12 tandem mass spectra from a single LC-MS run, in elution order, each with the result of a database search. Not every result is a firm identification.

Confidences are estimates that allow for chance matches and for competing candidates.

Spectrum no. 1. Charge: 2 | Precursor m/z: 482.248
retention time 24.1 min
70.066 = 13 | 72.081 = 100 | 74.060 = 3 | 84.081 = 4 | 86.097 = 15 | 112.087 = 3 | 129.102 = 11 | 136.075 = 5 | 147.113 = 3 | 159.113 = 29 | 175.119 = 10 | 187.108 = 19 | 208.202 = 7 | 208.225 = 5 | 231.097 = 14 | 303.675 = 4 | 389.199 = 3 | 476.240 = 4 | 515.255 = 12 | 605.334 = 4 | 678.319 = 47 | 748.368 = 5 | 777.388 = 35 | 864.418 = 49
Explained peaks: 231.10 = y2, 515.26 = y4, 678.32 = y5, 777.39 = y6, 389.20 = y6++, 864.42 = y7, 187.11 = b2, 605.33 = b5, 159.11 = a2, 70.07 = P immonium, 72.08 = V immonium, 112.09 = R-NH3 immonium, 136.08 = Y immonium
Rank 1: VSVYRQPD (confidence 0.99)

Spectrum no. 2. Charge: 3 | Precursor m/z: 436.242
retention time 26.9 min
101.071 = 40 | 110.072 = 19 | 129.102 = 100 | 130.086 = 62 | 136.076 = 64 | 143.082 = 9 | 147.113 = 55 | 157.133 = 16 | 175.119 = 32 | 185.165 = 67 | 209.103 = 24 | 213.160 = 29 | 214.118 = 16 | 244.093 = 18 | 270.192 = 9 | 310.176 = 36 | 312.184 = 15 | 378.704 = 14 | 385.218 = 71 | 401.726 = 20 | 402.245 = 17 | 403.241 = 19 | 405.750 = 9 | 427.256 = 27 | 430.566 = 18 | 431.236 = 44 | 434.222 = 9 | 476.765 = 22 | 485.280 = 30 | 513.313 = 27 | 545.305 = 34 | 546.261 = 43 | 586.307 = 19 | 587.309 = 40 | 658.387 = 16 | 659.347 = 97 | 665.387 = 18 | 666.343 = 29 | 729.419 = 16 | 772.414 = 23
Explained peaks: 147.11 = y1, 310.18 = y2, 666.34 = y5, 270.19 = b2, 385.22 = b3, 513.31 = b4, 378.70 = b6++, 129.10 = y1-H2O, 130.09 = y1-NH3, 312.18 = b5-H2O++, 434.22 = b7-NH3++, 430.57 = p-NH3+++, 101.07 = Q immonium, 136.08 = Y immonium
Rank 1: RIDKQDQIYK (confidence 0.99)

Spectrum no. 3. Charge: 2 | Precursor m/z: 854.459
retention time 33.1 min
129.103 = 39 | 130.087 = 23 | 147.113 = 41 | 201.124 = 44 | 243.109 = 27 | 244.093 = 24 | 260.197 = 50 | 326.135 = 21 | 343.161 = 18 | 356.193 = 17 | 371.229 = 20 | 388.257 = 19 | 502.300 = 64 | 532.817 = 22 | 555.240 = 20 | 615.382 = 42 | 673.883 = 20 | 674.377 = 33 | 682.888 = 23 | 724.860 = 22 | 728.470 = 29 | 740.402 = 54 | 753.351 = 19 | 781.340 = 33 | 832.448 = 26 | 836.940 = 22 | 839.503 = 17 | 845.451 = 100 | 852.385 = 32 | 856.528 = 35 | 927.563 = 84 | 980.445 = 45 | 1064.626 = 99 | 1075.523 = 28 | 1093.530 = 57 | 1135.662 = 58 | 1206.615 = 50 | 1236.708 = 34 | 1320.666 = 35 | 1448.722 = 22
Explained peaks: 147.11 = y1, 260.20 = y2, 388.26 = y3, 502.30 = y4, 615.38 = y5, 728.47 = y6, 856.53 = y7, 927.56 = y8, 1064.63 = y9, 532.82 = y9++, 1135.66 = y10, 1236.71 = y11, 682.89 = y12++, 740.40 = y13++, 852.39 = b8, 980.45 = b9, 1093.53 = b10, 1206.62 = b11, 1320.67 = b12, 1448.72 = b13, 724.86 = b13++, 129.10 = y1-H2O, 130.09 = y1-NH3, 371.23 = y3-NH3, 839.50 = y7-NH3, 673.88 = y12-H2O++, 674.38 = y12-NH3++, 326.14 = b3-H2O, 555.24 = b5-H2O, 1075.52 = b10-H2O, 201.12 = a2, 845.45 = p-H2O++, 243.11 = int(NQ), 244.09 = int(DQ), 343.16 = int(VDQ), 356.19 = int(LNQ)
Rank 1: EVDQTAHAQLLNQLK (confidence 0.99)

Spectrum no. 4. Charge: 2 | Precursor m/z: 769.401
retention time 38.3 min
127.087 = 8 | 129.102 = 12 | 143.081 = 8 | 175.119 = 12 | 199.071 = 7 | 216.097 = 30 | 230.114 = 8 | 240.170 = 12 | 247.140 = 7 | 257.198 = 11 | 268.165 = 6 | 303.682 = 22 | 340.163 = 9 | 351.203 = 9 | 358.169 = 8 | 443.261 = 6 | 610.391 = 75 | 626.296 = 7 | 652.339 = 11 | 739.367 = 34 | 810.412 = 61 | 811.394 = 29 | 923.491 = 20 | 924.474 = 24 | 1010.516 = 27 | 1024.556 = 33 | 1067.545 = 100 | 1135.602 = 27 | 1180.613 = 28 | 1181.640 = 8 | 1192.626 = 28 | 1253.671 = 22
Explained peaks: 175.12 = y1, 652.34 = y6, 739.37 = y7, 810.41 = y8, 923.49 = y9, 1010.52 = y10, 1067.55 = y11, 1180.61 = y12, 143.08 = b2, 230.11 = b3, 358.17 = b4, 340.16 = b4-H2O, 216.10 = int(SQ)
Rank 1: AASQIGSIASGTFTAR (confidence 0.50) / AASQLGSIASGTFTAR (confidence 0.50)
These differ only by I and L, which have the same mass.

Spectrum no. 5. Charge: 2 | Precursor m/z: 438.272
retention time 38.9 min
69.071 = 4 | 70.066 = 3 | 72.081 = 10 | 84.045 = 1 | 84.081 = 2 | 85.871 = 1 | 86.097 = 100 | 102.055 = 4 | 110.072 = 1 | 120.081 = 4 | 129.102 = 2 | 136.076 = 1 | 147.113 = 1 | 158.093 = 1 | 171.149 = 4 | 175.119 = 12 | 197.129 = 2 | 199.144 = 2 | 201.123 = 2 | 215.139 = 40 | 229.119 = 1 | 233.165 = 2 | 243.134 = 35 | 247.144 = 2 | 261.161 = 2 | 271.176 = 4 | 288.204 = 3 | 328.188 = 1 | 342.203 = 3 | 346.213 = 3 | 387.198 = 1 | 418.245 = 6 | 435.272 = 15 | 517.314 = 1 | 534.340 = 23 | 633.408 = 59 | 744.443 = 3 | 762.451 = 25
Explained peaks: 175.12 = y1, 288.20 = y2, 435.27 = y3, 534.34 = y4, 633.41 = y5, 762.45 = y6, 243.13 = b2, 342.20 = b3, 158.09 = y1-NH3, 271.18 = y2-NH3, 418.25 = y3-NH3, 517.31 = y4-NH3, 744.44 = y6-H2O, 215.14 = a2, 171.15 = int(VV-CO), 199.14 = int(VV), 201.12 = int(EV-CO), 229.12 = int(EV), 233.17 = int(FI-CO), 247.14 = int(VF), 261.16 = int(FI), 328.19 = int(EVV), 346.21 = int(VVF), 72.08 = V immonium, 84.05 = E-H2O immonium, 86.10 = L/I immonium, 102.06 = E immonium, 120.08 = F immonium
Rank 1: IEVVFIR (confidence 0.99)

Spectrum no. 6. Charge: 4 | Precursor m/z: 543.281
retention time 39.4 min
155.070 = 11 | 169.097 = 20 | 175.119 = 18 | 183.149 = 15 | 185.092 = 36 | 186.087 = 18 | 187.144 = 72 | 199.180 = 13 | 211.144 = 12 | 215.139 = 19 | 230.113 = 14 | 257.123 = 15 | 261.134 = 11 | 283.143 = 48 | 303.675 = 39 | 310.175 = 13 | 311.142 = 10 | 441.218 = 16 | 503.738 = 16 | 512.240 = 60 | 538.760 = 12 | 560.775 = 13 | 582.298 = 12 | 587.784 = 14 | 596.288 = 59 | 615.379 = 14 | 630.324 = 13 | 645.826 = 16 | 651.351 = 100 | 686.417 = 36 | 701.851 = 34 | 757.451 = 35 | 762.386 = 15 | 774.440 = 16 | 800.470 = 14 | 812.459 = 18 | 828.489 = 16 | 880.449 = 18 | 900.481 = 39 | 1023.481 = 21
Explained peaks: 310.18 = y2, 441.22 = y3, 651.35 = y5, 880.45 = y7, 1023.48 = b9, 512.24 = b9++, 560.78 = b10++, 596.29 = b11++, 645.83 = b12++, 762.39 = y6-NH3, 503.74 = b9-NH3++, 587.78 = b11-NH3++
Rank 1: KLGHNEQDTPAVTQPLMYK (confidence 0.90)

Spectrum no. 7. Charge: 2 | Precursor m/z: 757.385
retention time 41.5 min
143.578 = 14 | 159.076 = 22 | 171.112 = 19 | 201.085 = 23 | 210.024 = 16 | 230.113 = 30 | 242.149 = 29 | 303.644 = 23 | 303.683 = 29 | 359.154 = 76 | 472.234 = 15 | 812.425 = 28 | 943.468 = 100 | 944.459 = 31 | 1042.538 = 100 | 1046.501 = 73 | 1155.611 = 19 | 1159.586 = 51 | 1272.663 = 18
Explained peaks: 812.43 = y8, 943.47 = y9, 1042.54 = y10, 1155.61 = y11, 159.08 = b2, 230.11 = b3, 359.15 = b4, 472.23 = b5, 201.09 = int(AE)
Rank 1: SAAEIVMTELHAGGK (confidence 0.90)

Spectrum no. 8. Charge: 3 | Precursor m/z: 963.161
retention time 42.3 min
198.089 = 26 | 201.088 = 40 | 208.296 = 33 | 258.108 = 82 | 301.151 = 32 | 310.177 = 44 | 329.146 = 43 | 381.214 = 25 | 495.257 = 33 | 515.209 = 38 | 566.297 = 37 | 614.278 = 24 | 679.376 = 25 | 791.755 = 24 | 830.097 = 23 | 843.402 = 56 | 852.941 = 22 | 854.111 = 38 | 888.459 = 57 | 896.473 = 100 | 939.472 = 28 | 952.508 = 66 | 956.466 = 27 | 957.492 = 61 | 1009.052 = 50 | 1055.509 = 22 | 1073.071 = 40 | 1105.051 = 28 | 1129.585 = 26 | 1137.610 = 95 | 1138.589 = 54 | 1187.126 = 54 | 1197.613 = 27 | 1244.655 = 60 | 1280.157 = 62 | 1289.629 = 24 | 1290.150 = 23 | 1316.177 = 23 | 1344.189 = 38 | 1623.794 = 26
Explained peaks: 310.18 = y2, 381.21 = y3, 495.26 = y4, 566.30 = y5, 679.38 = y6, 1316.18 = y24++, 939.47 = y26+++, 1055.51 = b20++, 1105.05 = b21++, 1289.63 = b25++, 1129.59 = y20-NH3++, 957.49 = p-NH3+++, 258.11 = int(AAD)
Rank 1: AQGAADVEQIKADAEREQQAVLANAYK (confidence 0.90)

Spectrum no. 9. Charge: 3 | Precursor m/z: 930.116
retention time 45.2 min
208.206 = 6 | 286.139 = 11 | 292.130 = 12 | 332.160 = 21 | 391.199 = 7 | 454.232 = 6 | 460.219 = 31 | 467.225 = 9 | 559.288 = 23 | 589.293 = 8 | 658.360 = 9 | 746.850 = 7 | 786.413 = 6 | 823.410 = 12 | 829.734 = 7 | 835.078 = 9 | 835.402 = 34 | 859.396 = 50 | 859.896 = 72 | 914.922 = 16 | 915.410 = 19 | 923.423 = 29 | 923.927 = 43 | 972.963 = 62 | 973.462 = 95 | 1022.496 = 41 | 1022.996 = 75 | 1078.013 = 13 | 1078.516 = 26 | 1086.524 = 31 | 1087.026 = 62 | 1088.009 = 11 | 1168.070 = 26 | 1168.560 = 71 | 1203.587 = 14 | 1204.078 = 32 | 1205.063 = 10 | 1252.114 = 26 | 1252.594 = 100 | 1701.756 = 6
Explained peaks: 467.23 = y3, 823.41 = y6, 859.40 = y13++, 923.42 = y14++, 972.96 = y15++, 1022.50 = y16++, 1086.52 = y17++, 1168.07 = y18++, 1203.59 = y19++, 1252.11 = y20++, 835.08 = y20+++, 286.14 = b3, 454.23 = b5, 914.92 = y14-NH3++, 1078.01 = y17-NH3++, 1088.01 = b19-H2O++, 332.16 = int(PAY), 391.20 = int(YQV), 460.22 = int(PAYQ), 559.29 = int(PAYQV), 658.36 = int(PAYQVV), 859.90 = y13++ isotope, 923.93 = y14++ isotope, 973.46 = y15++ isotope, 1023.00 = y16++ isotope, 1078.52 = y17-NH3++ isotope, 1087.03 = y17++ isotope, 1204.08 = y19++ isotope
Rank 1: DGLPAYQVVQPEYNLYDRAEYER (confidence 0.90)

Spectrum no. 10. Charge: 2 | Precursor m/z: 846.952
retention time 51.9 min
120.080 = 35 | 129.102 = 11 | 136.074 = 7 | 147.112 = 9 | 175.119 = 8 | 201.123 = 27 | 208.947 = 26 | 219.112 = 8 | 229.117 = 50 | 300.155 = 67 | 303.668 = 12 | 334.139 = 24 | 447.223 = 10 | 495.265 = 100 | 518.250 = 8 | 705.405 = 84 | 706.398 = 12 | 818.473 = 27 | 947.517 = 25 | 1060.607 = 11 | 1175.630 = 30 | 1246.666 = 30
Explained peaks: 147.11 = y1, 495.27 = y5, 705.41 = y7, 818.47 = y8, 947.52 = y9, 1060.61 = y10, 1175.63 = y11, 1246.67 = y12, 229.12 = b2, 300.16 = b3, 447.22 = b4, 518.25 = b5, 129.10 = y1-H2O, 201.12 = a2, 219.11 = int(AF), 334.14 = int(FAD), 120.08 = F immonium
Rank 1: DLAFADLELPLPGGHK (confidence 0.99)

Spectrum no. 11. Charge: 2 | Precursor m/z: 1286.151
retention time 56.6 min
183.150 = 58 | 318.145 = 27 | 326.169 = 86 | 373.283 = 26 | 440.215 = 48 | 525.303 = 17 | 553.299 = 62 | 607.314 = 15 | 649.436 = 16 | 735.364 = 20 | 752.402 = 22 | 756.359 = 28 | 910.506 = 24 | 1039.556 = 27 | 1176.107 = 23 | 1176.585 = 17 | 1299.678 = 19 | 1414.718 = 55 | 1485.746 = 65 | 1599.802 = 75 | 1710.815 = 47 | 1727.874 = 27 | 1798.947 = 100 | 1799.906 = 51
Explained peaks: 373.28 = y3, 649.44 = y5, 910.51 = y7, 1039.56 = y8, 1299.68 = y10, 1414.72 = y11, 1485.75 = y12, 1599.80 = y13, 1727.87 = y14, 1176.11 = y20++, 318.15 = b3, 1710.82 = y14-NH3, 756.36 = b7-NH3, 326.17 = int(PID), 440.22 = int(PIDN), 553.30 = int(PIDNL)
Rank 1: GYPIDNLAQNADFLETC(cam)YLLLK (confidence 0.99)

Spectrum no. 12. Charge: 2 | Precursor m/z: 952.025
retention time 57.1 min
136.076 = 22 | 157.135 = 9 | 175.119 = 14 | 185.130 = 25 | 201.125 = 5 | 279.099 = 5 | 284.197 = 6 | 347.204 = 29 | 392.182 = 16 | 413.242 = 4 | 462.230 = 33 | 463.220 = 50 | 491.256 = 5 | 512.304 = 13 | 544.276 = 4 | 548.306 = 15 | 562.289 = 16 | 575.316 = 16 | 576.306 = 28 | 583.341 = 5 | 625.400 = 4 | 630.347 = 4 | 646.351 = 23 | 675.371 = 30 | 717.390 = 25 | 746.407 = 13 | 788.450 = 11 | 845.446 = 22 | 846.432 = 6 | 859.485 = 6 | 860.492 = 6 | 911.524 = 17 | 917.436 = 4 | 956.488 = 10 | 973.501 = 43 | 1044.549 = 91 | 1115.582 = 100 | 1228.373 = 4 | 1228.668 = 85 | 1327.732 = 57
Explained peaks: 175.12 = y1, 347.20 = y3, 462.23 = y4, 575.32 = y5, 646.35 = y6, 717.39 = y7, 845.45 = y8, 973.50 = y9, 1044.55 = y10, 1115.58 = y11, 1228.67 = y12, 1327.73 = y13, 185.13 = b2, 463.22 = b4, 576.31 = b5, 675.37 = b6, 788.45 = b7, 859.49 = b8, 956.49 = y9-NH3, 157.14 = a2, 548.31 = a5, 279.10 = int(YD), 284.20 = int(VLA), 392.18 = int(LYD), 136.08 = Y immonium, 860.49 = b8 isotope
Rank 1: ALYDIVLAAQQAAIDATR (confidence 0.99)

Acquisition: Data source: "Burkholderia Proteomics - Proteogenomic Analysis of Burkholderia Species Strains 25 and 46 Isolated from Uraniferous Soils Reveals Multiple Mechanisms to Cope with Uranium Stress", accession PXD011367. Material from Burkholderia sp. H5.7(2011) was analysed. Recorded for this sample: strain: SRS-46; genome: SAMN08567954; material: cells; treatment: untreated (no uranium); dose: 0 µM uranium; time: 1 day; medium: 4 M medium with 0.04% yeast extract. The protease here was trypsin. These spectra were measured on Q Exactive.